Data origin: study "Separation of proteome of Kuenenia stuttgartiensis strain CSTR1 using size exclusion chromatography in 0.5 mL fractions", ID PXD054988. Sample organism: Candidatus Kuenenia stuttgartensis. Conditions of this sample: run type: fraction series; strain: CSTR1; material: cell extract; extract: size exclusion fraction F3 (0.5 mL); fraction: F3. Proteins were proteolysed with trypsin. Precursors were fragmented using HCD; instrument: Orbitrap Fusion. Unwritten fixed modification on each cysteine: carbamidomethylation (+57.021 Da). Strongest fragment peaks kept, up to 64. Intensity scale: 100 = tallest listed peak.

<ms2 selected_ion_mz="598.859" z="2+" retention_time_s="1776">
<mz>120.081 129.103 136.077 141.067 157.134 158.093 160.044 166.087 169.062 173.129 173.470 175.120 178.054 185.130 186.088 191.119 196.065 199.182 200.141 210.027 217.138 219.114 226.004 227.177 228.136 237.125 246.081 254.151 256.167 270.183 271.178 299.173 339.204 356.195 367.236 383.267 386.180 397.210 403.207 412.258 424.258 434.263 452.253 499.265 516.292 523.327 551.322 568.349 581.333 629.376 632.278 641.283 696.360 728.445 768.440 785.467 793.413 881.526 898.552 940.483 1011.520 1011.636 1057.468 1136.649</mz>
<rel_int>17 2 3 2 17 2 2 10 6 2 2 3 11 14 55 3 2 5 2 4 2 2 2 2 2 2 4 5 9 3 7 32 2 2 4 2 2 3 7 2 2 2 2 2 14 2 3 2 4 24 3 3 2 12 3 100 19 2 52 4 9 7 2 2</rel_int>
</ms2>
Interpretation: ANIIGVILNNR (0.99)
Formula: C52H93N17O15 | Matched intensity: 66% | Protein match: Putative non-specific protein-tyrosine kinase (KsCSTR_35100, Q1Q6U3) | Residues: 535-545 | Organism: Kuenenia stuttgartiensis | Residues whose order the peaks leave open: A1-N2
Ions assigned: {"a2": 158.093, "b2-NH3": 169.062, "y1": 175.120, "b2": 186.088, "int. II-CO": 199.182, "int. NI-CO": 200.141, "int. II": 227.177, "int. NI": 228.136, "int. IGV": 270.183, "a3": 271.178, "b3": 299.173, "int. IIGV": 383.267, "y3-NH3": 386.180, "y3": 403.207, "b4": 412.258, "b5-NH3": 452.253, "y4-NH3": 499.265, "y4": 516.292, "b6-NH3": 551.322, "b6": 568.349, "y5": 629.376, "y6": 728.445, "y7-NH3": 768.440, "y7": 785.467, "y8-NH3": 881.526, "y8": 898.552, "y9": 1011.636}